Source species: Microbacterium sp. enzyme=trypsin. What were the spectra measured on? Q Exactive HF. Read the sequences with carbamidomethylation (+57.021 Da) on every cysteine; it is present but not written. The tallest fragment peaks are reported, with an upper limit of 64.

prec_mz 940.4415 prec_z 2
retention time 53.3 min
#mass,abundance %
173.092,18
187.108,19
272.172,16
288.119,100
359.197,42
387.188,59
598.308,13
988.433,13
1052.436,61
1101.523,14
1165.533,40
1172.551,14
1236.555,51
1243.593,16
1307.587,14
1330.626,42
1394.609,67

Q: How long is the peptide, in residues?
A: 19 residues long.

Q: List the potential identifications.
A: TADVVSAALDDM[Oxidation]SGATSPR
Estimated confidence: 99%

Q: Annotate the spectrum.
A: b3 (288.119), y14 (1394.609), y10 (1052.436), b4 (387.188), y12 (1236.555), y14-CH4SO (1330.626), y11 (1165.533), VS internal (187.108), b2 (173.092), y13-CH4SO (1243.593), y2 (272.172), y13 (1307.587), y11-CH4SO (1101.523), y12-CH4SO (1172.551), y10-CH4SO (988.433)

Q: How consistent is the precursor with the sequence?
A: Calculated m/z 940.4387 implies an error of +2.9 ppm.

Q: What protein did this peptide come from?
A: DNA polymerase III subunit gamma/tau (dnaX, A0A4Y4B545, Microbacterium maritypicum), residues 340 to 358; it is shared, with other genes numbering 1.